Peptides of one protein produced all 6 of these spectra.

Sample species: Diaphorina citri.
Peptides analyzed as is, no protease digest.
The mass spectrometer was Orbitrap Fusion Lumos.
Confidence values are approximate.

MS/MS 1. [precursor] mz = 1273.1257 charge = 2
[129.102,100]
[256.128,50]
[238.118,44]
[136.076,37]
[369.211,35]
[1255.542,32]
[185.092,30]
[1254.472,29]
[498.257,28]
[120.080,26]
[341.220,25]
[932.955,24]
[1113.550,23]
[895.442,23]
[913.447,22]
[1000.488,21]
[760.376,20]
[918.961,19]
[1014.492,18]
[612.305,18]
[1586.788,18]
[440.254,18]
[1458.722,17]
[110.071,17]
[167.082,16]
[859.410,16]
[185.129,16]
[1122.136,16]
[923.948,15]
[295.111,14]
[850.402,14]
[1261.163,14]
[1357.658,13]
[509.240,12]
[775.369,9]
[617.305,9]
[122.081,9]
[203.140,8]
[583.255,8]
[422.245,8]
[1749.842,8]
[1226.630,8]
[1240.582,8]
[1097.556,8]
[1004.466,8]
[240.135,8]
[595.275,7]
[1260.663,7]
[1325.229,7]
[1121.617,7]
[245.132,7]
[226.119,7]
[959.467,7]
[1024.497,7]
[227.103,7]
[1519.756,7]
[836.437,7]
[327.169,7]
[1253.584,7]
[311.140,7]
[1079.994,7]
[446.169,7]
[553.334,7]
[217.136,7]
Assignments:
203.140 → y2
1113.550 → y9
1226.630 → y10
1357.658 → y11
1458.722 → y12
1586.788 → y13
1749.842 → y14
185.129 → b2
369.211 → b4
440.254 → b5
553.334 → b6
959.467 → b9
422.245 → b5-18
1097.556 → b19-18^2
341.220 → a4
238.118 → int. APS-18
256.128 → int. APS
327.169 → int. APSA
498.257 → int. PSALE
509.240 → int. PTFY
612.305 → int. PSALEN
120.080 → imm(F)
136.076 → imm(Y)
Proposed sequence: LAPSALENYQTMLRDPTFYMIA
Est. probability: 99%
Runners-up: none found

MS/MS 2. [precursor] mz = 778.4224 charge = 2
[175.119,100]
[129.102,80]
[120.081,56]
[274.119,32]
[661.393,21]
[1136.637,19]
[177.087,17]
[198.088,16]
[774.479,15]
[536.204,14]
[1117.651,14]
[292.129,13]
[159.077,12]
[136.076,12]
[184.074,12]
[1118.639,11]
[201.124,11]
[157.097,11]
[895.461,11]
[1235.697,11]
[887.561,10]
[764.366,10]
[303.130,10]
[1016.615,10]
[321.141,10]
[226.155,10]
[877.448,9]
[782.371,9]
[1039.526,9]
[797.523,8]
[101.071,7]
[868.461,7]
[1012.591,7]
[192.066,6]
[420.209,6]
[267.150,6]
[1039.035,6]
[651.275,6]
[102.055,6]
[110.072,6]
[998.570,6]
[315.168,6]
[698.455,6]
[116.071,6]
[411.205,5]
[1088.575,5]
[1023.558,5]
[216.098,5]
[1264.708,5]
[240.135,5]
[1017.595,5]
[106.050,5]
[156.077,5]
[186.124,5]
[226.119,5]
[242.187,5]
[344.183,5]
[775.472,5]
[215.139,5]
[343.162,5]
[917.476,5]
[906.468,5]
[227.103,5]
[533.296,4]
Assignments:
106.050 → y1
177.087 → y2
321.141 → y4
420.209 → y5
533.296 → y6
661.393 → y7
774.479 → y8
887.561 → y9
1016.615 → y10
1117.651 → y11
1264.708 → y12
292.129 → b3
782.371 → b7
895.461 → b8
1023.558 → b9
1136.637 → b10
1235.697 → b11
159.077 → y2-18
303.130 → y4-18
998.570 → y10-18
274.119 → b3-18
651.275 → b6-18
764.366 → b7-18
877.448 → b8-18
1118.639 → b10-18
129.102 → int. VG-28
157.097 → int. VG
198.088 → int. GSA-18
216.098 → int. GSA
242.187 → int. LK
315.168 → int. VGSA
344.183 → int. TEL
102.055 → imm(E)
120.081 → imm(F)
Proposed sequence: GSFFTELLKLVGSAS
Est. probability: 99%
Runners-up: none found

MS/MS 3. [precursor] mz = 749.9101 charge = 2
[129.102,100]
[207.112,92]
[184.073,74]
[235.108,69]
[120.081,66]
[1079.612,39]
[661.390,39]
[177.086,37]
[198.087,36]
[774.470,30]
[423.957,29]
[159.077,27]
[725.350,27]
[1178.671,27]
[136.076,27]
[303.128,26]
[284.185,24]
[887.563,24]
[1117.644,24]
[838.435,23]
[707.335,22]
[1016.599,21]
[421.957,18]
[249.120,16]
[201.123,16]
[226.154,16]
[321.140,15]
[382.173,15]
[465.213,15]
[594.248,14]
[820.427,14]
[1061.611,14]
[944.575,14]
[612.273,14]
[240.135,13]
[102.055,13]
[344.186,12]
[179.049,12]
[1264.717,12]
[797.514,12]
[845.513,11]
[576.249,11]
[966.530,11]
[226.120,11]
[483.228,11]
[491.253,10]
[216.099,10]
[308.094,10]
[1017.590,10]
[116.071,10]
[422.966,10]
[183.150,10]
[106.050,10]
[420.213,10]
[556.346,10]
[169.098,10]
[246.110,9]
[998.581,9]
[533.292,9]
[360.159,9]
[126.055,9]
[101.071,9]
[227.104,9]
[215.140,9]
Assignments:
106.050 → y1
177.086 → y2
321.140 → y4
420.213 → y5
533.292 → y6
661.390 → y7
774.470 → y8
887.563 → y9
1016.599 → y10
1117.644 → y11
1264.717 → y12
235.108 → b2
382.173 → b3
483.228 → b4
612.273 → b5
725.350 → b6
838.435 → b7
966.530 → b8
1079.612 → b9
1178.671 → b10
159.077 → y2-18
246.110 → y3-18
303.128 → y4-18
998.581 → y10-18
465.213 → b4-18
594.248 → b5-18
707.335 → b6-18
820.427 → b7-18
1061.611 → b9-18
207.112 → a2
198.087 → int. GSA-18
216.099 → int. GSA
491.253 → int. FTEL
102.055 → imm(E)
120.081 → imm(F)
Proposed sequence: SFFTELLKLVGSAS
Est. probability: 99%
Runners-up: none found

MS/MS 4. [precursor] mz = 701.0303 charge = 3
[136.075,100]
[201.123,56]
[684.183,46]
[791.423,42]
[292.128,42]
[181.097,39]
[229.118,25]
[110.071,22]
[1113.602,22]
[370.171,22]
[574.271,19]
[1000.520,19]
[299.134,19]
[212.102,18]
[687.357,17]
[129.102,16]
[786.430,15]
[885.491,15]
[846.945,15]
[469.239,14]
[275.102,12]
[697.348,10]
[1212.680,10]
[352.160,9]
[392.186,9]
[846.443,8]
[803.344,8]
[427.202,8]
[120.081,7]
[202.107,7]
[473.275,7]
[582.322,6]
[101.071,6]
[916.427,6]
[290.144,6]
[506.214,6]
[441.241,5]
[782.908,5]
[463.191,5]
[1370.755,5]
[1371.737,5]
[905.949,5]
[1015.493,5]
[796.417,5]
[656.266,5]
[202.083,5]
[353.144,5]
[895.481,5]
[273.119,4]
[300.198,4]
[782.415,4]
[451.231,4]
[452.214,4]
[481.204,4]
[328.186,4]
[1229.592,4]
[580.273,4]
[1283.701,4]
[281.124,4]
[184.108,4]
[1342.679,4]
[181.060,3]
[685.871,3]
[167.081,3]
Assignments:
290.144 → y2
427.202 → y3
574.271 → y4
687.357 → y5
786.430 → y6
885.491 → y7
1000.520 → y8
1113.602 → y9
1212.680 → y10
1283.701 → y11
1370.755 → y12
685.871 → y12^2
791.423 → y14^2
229.118 → b2
392.186 → b3
273.119 → y2-17
782.415 → y14-18^2
782.908 → y14-17^2
846.443 → y15-18^2
846.945 → y15-17^2
201.123 → a2
184.108 → int. PN-28
202.083 → int. NS
212.102 → int. PN
281.124 → int. PNS-18
292.128 → int. YQ
299.134 → int. PNS
328.186 → int. VLD
370.171 → int. PNSA
469.239 → int. PNSAV
582.322 → int. PNSAVL
101.071 → imm(Q)
110.071 → imm(H)
120.081 → imm(F)
136.075 → imm(Y)
Proposed sequence: DIYQPNSAVLDVVIFHRD
Est. probability: 99%
Runners-up: none found

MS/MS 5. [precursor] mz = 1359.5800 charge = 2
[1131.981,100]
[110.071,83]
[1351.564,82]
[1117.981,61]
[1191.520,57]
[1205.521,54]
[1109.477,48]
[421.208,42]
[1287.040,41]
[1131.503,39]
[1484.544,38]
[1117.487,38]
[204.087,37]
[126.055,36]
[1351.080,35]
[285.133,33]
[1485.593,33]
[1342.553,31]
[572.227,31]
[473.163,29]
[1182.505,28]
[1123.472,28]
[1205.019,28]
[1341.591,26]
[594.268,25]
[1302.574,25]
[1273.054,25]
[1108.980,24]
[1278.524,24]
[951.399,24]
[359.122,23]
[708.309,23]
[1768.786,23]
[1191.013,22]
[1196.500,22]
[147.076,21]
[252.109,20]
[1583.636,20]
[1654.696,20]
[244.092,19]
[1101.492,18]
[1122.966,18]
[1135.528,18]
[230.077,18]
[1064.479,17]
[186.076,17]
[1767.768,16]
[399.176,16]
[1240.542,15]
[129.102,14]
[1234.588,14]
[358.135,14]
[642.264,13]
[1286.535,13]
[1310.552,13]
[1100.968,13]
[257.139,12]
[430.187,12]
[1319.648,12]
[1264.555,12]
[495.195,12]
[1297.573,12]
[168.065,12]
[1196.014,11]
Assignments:
147.076 → y1
594.268 → y4
708.309 → y5
951.399 → y7
1064.479 → y8
1135.528 → y9
1234.588 → y10
230.077 → b2
359.122 → b3
473.163 → b4
572.227 → b5
1583.636 → b13
1654.696 → b14
1767.768 → b15
1131.503 → b19^2
1205.019 → b20^2
1286.535 → b21^2
1117.487 → y9-18
1351.564 → b11-18
1122.966 → b19-17^2
1196.014 → b20-18^2
1196.500 → b20-17^2
1351.080 → prec-17^2
358.135 → int. NEN
399.176 → int. NHF
495.195 → int. NENH
110.071 → imm(H)
1123.472 → b19-17^2 13C
1205.521 → b20^2 13C
Proposed sequence: DNENVMSYMREDVALNENHFYQ
Est. probability: 99%
Runners-up: none found

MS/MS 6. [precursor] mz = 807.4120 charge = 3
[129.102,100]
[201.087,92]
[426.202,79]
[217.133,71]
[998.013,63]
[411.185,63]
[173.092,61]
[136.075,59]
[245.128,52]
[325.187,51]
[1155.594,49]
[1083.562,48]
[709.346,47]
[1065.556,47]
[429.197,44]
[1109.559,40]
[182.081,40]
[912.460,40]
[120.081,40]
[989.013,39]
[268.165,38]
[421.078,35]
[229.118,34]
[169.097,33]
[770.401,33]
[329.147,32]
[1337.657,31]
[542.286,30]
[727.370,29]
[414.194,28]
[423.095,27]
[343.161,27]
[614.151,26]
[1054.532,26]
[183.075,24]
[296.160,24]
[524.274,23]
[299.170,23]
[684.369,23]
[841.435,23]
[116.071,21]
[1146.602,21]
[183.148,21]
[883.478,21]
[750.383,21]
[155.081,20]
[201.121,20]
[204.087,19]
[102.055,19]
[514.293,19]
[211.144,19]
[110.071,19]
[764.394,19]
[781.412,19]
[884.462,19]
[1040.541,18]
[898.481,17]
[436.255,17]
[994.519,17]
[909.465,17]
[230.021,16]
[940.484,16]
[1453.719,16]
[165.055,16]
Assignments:
182.081 → y1
329.147 → y2
426.202 → y3
750.383 → y6
1109.559 → y10
1337.657 → y12
764.394 → y21^3
201.087 → b2
429.197 → b4
542.286 → b5
1083.562 → b10
998.013 → b19^2
183.075 → b2-18
296.160 → b3-18
411.185 → b4-18
524.274 → b5-18
709.346 → b7-18
1065.556 → b10-18
989.013 → b19-18^2
102.055 → a1
173.092 → a2
183.148 → int. PI-28
201.121 → int. ID-28
211.144 → int. PI
217.133 → int. PF-28
229.118 → int. ID
245.128 → int. PF
299.170 → int. LNA
325.187 → int. PIN
343.161 → int. DLN
120.081 → imm(F)
136.075 → imm(Y)
Proposed sequence: EAIDLNAIKDPMGSSKPINPFY
Est. probability: 99%
Runners-up: none found

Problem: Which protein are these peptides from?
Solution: Allergen Cr-PI (LOC103514781, A0A1S4EI64).

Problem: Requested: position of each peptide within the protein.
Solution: DNENVMSYMREDVALNENHFYQ (215-236), EAIDLNAIKDPMGSSKPINPFY (465-486), GSFFTELLKLVGSAS (508-522), SFFTELLKLVGSAS (509-522), LAPSALENYQTMLRDPTFYMIA (530-551), DIYQPNSAVLDVVIFHRD (994-1011).

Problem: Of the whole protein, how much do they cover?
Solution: Coverage 9% (99/1078 residues).